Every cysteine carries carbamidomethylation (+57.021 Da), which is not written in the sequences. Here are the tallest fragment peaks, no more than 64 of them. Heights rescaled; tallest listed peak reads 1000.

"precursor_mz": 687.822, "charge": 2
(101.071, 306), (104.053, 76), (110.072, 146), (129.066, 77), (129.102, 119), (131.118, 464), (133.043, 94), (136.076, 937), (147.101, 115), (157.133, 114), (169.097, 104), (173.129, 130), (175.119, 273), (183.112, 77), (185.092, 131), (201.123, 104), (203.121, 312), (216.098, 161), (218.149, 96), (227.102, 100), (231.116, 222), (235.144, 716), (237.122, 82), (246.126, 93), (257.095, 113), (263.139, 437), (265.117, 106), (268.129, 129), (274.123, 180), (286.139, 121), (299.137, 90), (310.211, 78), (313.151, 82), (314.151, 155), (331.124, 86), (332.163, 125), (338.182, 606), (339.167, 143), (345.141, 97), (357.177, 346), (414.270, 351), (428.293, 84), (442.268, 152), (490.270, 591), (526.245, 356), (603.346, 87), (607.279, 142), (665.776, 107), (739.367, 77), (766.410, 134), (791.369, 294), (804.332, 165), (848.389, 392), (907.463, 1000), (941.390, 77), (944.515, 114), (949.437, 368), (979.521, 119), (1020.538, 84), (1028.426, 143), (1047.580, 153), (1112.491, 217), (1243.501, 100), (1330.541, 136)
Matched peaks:
| m/z | ion |
|---|---|
| 175.12 | y1 |
| 338.18 | y2 |
| 607.28 | y5 |
| 791.37 | y7 |
| 848.39 | y8 |
| 949.44 | y9 |
| 1112.49 | y10 |
| 263.14 | b2 |
| 235.14 | a2 |
| 339.17 | int. GPSP |
| 136.08 | immonium Y |
Ranked matches:
* VYYTGPSPGDYR (very high, 99%)
Molecular formula: C63H87N15O20
Monoisotopic mass: 1373.6252 Da
Bond coverage: 7 of 11
Protein: Uncharacterized protein (CHLRE_12g486700v5, A0A2K3D2E6)
Protein's organism: Chlamydomonas reinhardtii
Precursor neutral mass: 1373.629 Da
Further peaks fit a co-eluting peptide: LCSEQLSSQSHYDYGMR/3 at m/z 687.63, with b2 274.12, y4 526.25, y6 804.33, y7 941.39, y8 1028.43, y11 1330.54

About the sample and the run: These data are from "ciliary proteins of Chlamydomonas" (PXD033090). Species sampled: Chlamydomonas reinhardtii. Recorded for this sample: strain: 21gr (CC-1690, mt+); genotype: wild type; material: cilia. Protein cleavage by trypsin. How were the spectra acquired? On Q Exactive HF, using HCD.